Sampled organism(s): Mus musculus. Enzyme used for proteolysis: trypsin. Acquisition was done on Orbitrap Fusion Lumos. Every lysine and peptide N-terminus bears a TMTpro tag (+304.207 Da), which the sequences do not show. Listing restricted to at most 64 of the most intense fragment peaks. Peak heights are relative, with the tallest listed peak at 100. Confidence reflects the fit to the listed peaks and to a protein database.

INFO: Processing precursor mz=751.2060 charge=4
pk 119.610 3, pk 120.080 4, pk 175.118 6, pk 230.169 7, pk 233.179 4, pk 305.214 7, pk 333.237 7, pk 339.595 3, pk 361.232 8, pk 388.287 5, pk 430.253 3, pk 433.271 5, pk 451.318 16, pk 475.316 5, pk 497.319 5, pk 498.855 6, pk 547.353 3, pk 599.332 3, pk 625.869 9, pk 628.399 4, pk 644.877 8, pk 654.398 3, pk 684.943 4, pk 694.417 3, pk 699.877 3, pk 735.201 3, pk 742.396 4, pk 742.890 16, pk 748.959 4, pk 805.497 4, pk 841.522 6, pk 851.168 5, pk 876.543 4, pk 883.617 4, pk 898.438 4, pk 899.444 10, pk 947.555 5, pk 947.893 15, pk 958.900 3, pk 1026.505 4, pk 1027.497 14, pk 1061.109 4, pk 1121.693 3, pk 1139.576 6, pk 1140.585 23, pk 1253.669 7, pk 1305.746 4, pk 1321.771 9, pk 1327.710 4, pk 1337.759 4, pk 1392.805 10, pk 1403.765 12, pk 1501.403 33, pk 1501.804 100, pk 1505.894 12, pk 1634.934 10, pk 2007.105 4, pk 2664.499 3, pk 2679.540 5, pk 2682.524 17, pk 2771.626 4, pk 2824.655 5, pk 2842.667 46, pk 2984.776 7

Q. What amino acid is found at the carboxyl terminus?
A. K (lysine).

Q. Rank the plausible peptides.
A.
1. QKQQEAALELEELKK, confident, 99%

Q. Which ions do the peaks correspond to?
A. 1501.403 precursor^2, 451.318 y1, 1505.894 b8, 1392.805 b7, 1634.934 b9, 625.869 b5^2, 1321.771 b6, 305.214 whole tag, 498.855 y3^2, 851.168 b14^3, 433.271 b1, 497.319 b3^2, 876.543 y10^2, 748.959 y7^2, 805.497 y8^2, 883.617 y2, 1121.693 b4

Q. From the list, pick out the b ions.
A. b1, b3, b4, b5, b6, b7, b8, b9 and b14.